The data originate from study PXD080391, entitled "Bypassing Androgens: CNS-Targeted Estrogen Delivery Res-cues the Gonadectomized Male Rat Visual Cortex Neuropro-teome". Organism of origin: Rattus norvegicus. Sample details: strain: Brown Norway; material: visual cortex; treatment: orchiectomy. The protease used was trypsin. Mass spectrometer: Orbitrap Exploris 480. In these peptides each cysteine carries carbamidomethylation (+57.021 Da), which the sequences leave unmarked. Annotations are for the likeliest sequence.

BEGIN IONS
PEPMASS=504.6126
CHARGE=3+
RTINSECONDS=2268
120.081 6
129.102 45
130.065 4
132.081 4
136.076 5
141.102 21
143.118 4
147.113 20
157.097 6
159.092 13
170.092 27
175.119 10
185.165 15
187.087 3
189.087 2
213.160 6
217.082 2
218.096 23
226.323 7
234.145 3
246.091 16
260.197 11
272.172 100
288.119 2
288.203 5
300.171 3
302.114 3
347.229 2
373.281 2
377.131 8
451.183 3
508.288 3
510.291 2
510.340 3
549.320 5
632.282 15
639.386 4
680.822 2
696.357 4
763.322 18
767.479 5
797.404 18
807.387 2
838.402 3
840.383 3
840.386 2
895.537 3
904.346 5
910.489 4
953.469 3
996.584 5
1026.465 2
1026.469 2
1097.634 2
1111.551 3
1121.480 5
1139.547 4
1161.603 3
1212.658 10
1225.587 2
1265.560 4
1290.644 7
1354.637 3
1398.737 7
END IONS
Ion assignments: 129.102 y1-H2O; 147.113 y1; 159.092 immonium W; 260.197 y2; 1212.658 y10; 1398.737 y11; 996.584 y8; 767.479 y6; 549.320 y9++; 1139.547 b9; 639.386 y5; 508.288 internal KEHI; 510.340 y4; 1111.551 a9; 300.171 b2; 895.537 y7; 1097.634 y9; 373.281 y3
Peptide matches:
* IWDTTQKEHILK (high)
PTMs: none
Chemical formula: C69H110N18O20
Intensity explained: 27%
Cleavages seen: 11 of 11
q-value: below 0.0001
Source protein: WD repeat-containing protein 1 (Wdr1, Q5RKI0)
Position in protein: 84-95
Species: Rattus norvegicus
Measured neutral mass: 1510.816 Da
Order taken from the database: none